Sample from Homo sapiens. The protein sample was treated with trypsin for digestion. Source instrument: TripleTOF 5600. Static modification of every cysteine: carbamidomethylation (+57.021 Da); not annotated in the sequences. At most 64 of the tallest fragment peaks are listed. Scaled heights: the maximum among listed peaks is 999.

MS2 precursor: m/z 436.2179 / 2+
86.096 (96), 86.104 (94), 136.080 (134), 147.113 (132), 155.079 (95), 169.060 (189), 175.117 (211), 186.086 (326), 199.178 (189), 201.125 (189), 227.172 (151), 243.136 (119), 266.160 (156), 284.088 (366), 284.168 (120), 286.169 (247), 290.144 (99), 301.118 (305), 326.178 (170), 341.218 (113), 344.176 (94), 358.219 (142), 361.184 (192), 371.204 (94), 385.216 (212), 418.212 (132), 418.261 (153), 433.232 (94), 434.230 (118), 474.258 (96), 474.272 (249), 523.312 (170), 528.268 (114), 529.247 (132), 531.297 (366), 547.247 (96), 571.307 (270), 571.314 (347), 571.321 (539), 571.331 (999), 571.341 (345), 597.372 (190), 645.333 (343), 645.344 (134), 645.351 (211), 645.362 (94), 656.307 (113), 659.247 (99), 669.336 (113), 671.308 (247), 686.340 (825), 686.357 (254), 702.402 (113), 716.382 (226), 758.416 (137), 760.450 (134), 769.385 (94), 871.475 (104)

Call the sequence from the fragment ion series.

The precursor's neutral mass is 870.421 Da, given m/z 436.2179 and charge 2+.

Stepping through the y ions from the C-terminus, beginning from water plus a proton (19.018):
y1 175.117: +156.099 = R
y2 290.144: +115.027 = D
y3 361.184: +71.040 = A
y4 474.272: +113.088 = L/I
y5 571.321: +97.049 = P
y6 686.340: +115.019 = D
Difference between MH+ and the last y ion: 185.09 = a mass that would fit A + N, or G + Q

b series, read from the N-terminus, beginning at a proton (1.007):
b2 186.086: +185.079 = a mass that would fit A + N, or G + Q
b3 301.118: +115.032 = D

Together the steps give [185.079]DPLADR, with each open stretch written as its mass. L stands for leucine or isoleucine, which have the same mass.

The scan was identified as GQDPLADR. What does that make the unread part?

185.079 = GQ (calculated 185.080)
The peptide's calculated mass is 870.420 Da.

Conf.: very high, 99%
Peak assignments: 86.096: imm(L/I); 169.060: b2-NH3; 175.117: y1; 186.086: b2; 284.088: b3-NH3; 290.144: y2; 301.118: b3; 361.184: y3; 474.272: y4; 571.321: y5; 686.340: y6